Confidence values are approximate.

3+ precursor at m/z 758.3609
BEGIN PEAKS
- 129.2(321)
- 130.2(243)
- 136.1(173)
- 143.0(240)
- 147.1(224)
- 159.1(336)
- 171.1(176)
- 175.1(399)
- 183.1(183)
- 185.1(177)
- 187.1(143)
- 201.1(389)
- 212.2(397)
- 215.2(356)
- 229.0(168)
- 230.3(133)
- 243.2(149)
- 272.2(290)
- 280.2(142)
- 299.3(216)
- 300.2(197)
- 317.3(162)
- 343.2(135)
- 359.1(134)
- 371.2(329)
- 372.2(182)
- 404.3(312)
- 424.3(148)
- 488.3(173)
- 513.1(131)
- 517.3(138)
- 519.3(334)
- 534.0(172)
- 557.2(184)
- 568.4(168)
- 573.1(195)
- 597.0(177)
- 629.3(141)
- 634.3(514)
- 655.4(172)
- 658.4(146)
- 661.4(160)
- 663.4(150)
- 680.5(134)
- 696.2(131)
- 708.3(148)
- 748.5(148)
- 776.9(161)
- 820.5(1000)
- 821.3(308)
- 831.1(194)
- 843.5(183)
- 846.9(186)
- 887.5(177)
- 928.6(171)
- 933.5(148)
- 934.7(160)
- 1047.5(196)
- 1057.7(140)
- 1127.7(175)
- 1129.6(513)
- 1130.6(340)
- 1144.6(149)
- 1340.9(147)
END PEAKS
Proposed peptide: IEQLEKDASDPNLWDDQTR [secure]
Elemental formula: C96H149N27O37; Monoisotopic mass: 2272.0608 Da; Explained intensity: 39%; Source protein: Peptide chain release factor 2 (prfB, A0QU58); Species: Mycolicibacterium smegmatis; Observed mass: 2272.061 Da
Fragment ions:
imm. W: 159.1
y1: 175.1
a2: 215.2
b2: 243.2
a3: 343.2
b3: 371.2
y3: 404.3
y4: 519.3
y9^2+: 573.1
y5: 634.3
y6 or b14^2+: 820.5
y14^2+: 831.1
y7: 933.5
y8: 1047.5
b10: 1129.6
b10 13C: 1130.6
y9: 1144.6

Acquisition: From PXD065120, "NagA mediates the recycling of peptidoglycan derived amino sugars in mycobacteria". Sample organism: Mycolicibacterium smegmatis. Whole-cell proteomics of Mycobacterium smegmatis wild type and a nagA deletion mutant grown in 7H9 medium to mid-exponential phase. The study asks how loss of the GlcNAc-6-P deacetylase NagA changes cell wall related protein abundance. Recorded for this sample: material: whole cells; medium: Middlebrook 7H9; time: mid-exponential phase (OD600 0.8); genotype: wild type. The enzyme used for digestion was trypsin. Spectra from Orbitrap Fusion. Fragments were measured at unit resolution, so match them within 0.5 m/z.